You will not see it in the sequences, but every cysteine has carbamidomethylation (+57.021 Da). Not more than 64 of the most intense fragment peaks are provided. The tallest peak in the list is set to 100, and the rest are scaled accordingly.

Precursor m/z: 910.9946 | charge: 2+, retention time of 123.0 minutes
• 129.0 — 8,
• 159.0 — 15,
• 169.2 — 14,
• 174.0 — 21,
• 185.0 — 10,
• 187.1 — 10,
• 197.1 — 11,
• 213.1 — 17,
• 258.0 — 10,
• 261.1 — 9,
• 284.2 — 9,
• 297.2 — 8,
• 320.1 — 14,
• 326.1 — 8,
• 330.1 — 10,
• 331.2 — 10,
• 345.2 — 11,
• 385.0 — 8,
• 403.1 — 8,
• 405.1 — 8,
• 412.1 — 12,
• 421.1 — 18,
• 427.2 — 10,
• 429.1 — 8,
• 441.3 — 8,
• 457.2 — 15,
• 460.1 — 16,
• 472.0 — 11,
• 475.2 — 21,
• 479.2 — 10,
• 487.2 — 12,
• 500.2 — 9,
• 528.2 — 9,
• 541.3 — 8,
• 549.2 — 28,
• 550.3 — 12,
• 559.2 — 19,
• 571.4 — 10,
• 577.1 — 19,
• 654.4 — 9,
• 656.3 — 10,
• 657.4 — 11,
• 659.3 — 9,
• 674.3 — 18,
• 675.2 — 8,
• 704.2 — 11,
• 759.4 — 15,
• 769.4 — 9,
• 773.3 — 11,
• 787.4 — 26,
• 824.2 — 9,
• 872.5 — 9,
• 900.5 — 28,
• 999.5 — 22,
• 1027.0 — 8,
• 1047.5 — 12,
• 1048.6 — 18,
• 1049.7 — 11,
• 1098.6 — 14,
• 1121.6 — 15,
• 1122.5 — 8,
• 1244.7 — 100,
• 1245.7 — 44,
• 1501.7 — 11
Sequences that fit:
#1 TGFDGVPVFQSDLLVVK (confidence 99%)
Modifications: none
Elemental formula: C85H133N19O25
Matched intensity: 41%
Cleavages seen: 7 of 16
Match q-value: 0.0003
Measured neutral mass: 1819.975 Da
Matched peaks: y11 at 1244.7 | y11 13C at 1245.7 | a6 at 549.2 | b6-H2O at 559.2 | b6 at 577.1 | b7 at 674.3 | b4 at 421.1 | y9 at 1048.6 | b5-H2O at 460.1 | b2 at 159.0 | b8 or y7 at 773.3 | y3 at 345.2 | y9 13C at 1049.7 | y5 at 571.4 | b7-H2O at 656.3 | y4-NH3 at 441.3 | b4-H2O at 403.1 | y1-H2O at 129.0 | b7 13C at 675.2

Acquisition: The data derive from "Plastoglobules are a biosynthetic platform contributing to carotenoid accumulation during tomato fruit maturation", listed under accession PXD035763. This sample is of Solanum lycopersicum origin. Enzyme used for proteolysis: trypsin. The instrument used was Orbitrap Exploris 480. Fragments were measured at unit resolution, so match them within 0.5 m/z.